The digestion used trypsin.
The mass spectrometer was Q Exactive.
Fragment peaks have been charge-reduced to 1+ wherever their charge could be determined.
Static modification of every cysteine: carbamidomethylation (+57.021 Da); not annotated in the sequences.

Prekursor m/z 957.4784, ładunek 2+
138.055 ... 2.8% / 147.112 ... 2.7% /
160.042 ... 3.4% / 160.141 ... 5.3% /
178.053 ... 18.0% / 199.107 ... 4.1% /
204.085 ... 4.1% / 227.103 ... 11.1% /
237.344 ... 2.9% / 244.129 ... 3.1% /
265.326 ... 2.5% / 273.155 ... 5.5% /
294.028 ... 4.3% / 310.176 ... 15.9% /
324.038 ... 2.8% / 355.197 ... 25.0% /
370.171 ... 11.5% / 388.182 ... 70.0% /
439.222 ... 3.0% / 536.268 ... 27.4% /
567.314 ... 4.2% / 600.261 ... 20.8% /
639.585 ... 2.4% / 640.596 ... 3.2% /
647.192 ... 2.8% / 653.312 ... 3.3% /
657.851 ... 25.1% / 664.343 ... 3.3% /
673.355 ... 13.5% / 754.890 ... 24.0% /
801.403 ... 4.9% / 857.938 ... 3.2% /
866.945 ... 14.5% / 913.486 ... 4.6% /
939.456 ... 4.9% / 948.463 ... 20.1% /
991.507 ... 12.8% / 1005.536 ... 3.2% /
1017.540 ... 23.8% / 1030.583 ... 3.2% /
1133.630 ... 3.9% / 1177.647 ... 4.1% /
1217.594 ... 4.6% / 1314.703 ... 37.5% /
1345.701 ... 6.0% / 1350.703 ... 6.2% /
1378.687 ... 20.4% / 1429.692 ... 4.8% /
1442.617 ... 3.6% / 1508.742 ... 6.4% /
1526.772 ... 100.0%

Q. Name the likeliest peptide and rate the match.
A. SGKDPN(deam)HFRPAGLPEKY [0.99]

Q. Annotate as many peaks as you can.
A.
PE-CO internal: 199.107
PE internal: 227.103
KD internal: 244.129
b3: 273.155
y2: 310.176
PEK internal: 355.197
b4-H2O: 370.171
b4: 388.182
y3: 439.222
y4: 536.268
b6: 600.261
PN(deam)HFR internal: 653.312
y11^2: 657.851
y13-H2O^2: 754.890
b16-H2O^2: 857.938
b16^2: 866.945
prec-H2O^2: 948.463
y9: 1030.583
y10: 1177.647
y11: 1314.703
b13: 1378.687
y13-H2O: 1508.742
y13: 1526.772

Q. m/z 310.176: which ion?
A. At m/z 310.176 the ion is y2, which denotes the last 2 residues (KY), charge 1+.

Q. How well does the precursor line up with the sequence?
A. The m/z calculates to 957.4789, so the error is -0.5 ppm.